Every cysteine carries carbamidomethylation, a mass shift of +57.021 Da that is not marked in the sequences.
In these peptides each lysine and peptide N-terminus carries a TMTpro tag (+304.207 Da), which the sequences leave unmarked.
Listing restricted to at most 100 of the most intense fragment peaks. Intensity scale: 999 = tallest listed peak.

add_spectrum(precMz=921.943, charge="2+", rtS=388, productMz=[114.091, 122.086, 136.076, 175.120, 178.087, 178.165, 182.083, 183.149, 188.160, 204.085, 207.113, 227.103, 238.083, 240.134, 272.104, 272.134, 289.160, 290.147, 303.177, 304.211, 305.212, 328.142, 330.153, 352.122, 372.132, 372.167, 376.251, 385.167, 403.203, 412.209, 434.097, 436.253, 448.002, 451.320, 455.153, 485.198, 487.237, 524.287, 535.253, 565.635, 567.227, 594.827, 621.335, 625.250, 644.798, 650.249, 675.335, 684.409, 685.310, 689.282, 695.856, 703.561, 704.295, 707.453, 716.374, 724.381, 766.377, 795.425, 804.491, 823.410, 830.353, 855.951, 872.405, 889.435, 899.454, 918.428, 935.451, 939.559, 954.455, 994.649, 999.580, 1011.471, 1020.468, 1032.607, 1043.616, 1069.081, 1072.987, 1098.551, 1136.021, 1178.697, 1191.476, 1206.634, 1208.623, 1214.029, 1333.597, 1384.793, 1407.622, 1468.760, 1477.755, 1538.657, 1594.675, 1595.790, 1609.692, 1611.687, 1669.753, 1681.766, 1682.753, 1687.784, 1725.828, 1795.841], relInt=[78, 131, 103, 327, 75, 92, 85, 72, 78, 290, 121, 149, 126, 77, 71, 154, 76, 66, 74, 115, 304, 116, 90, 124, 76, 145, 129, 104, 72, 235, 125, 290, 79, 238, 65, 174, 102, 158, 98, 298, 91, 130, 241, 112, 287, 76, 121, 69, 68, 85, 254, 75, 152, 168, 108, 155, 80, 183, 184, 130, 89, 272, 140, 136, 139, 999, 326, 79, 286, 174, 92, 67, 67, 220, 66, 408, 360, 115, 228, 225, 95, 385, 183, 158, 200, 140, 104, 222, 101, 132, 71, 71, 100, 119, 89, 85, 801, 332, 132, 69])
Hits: {"MGQMAMGGAMGINNR": 0.90}
Intensity explained: 15%
Bonds covered: 8 of 14
Protein: Non-POU domain-containing octamer-binding protein (NONO, Q15233)
Location: 384-398
Taxon: Homo sapiens
Neutral mass: 1841.871 Da
Residues whose order the peaks leave open: G2-Q3, M4-A5, G8-I12
Assignments: {"175.120": "y1", "305.212": "cleaved tag", "436.253": "b1", "954.455": "b6", "621.335": "b3", "272.134": "y2-NH3", "872.405": "y9-NH3", "889.435": "y9", "823.410": "b5", "1407.622": "y14", "289.160": "y2", "403.203": "y3", "1011.471": "b7", "1020.468": "y10"}

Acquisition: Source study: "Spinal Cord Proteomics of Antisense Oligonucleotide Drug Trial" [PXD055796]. In terms of species, the sample is from Homo sapiens. The digestion used trypsin. Precursors were fragmented using HCD; instrument: Orbitrap Astral.